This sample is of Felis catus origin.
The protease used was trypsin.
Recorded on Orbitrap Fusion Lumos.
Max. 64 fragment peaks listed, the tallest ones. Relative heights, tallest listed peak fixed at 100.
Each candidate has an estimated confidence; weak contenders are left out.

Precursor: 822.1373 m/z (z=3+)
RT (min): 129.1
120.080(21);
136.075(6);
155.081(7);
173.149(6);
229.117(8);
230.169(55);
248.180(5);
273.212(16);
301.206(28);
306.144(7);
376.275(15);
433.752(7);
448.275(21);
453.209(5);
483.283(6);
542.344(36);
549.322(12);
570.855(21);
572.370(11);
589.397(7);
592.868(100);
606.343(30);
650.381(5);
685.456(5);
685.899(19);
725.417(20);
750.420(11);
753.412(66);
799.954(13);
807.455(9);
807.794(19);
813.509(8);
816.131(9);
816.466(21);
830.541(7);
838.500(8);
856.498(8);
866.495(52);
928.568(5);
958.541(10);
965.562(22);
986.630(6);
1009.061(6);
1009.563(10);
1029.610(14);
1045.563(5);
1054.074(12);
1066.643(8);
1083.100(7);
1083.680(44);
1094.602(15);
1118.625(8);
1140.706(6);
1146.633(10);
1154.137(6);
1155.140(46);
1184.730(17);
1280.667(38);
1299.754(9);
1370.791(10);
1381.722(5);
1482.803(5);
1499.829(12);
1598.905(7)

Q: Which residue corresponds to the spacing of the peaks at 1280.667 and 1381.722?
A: gap=101.055; residue=threonine (T); residue mass=101.048

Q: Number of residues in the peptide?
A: It has 19 residues.

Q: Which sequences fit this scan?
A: (+229.16)-AFTGFIVEADTPGVQIGRK(+229.16)
Confidence in the match: 99%
Also possible: none found

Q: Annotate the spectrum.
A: immonium F at 120.080, internal PG at 155.081, internal VE at 229.117, intact tag at 230.169, a1 at 273.212, b1 at 301.206, internal FTG at 306.144, y1 at 376.275, b2 at 448.275, internal FTGF at 453.209, y8^2+ at 542.344, b3 at 549.322, y3-NH3 at 572.370, y3 at 589.397, y9^2+ at 592.868, b4 at 606.343, y10^2+ at 650.381, y4-NH3 at 685.456, y11^2+ at 685.899, a5 at 725.417, y12^2+ at 750.420, b5 at 753.412, y13^2+ at 799.954, y5-NH3 at 813.509, precursor-H2O^3+ at 816.131, precursor-NH3^3+ at 816.466, y5 at 830.541, a6 at 838.500, y14^2+ at 856.498, b6 at 866.495, y16^2+ at 958.541, b7 at 965.562, y7 at 986.630, y17^2+ at 1009.061, y17^2+ isotope at 1009.563, y8 at 1083.680, b8 at 1094.602, y9 at 1184.730, b10 at 1280.667, y10 at 1299.754, y11 at 1370.791, b11 at 1381.722, y12-NH3 at 1482.803, y12 at 1499.829, y13 at 1598.905